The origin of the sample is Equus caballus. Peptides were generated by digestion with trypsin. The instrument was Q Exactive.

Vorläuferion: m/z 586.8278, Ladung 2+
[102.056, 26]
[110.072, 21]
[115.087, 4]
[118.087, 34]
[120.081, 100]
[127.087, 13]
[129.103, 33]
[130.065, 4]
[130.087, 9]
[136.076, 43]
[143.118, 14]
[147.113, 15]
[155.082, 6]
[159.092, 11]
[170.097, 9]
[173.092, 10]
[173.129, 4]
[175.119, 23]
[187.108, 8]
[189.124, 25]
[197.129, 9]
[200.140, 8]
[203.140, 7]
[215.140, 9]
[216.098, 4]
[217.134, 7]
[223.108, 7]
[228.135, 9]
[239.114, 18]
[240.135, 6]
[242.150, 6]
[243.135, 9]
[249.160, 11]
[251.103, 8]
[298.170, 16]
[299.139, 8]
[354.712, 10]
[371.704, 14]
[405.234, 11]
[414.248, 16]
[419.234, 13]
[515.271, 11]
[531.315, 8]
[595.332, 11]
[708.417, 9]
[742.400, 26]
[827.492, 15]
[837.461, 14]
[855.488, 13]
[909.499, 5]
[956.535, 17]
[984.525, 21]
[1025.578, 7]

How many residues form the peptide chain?
Residue count: 10.

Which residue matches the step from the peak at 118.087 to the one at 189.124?
Gap: 71.037 | Match: alanine (A) | Residue mass: 71.037

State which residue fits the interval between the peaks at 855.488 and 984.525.
The residue mass of glutamate (E) is 129.043, which matches the gap of 129.037.

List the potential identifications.
FPNRLNLEAV 99%

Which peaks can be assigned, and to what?
102.06 is immonium E, 118.09 is y1, 120.08 is immonium F, 189.12 is y2, 217.13 is a2, 371.70 is b6^2, 515.27 is b4, 595.33 is int(PNRLN), 708.42 is int(PNRLNL), 742.40 is b6, 827.49 is a7, 855.49 is b7, 956.54 is a8, 984.53 is b8, 1025.58 is y9

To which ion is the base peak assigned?
m/z 120.081 corresponds to immonium F, i.e. the immonium ion of phenylalanine.

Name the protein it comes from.
Galectin (A0A9L0R105), residues 198 to 207; number of other genes with the same peptide: 6.

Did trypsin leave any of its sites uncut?
Yes, 1: after R4.

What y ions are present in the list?
y1, y2 and y9.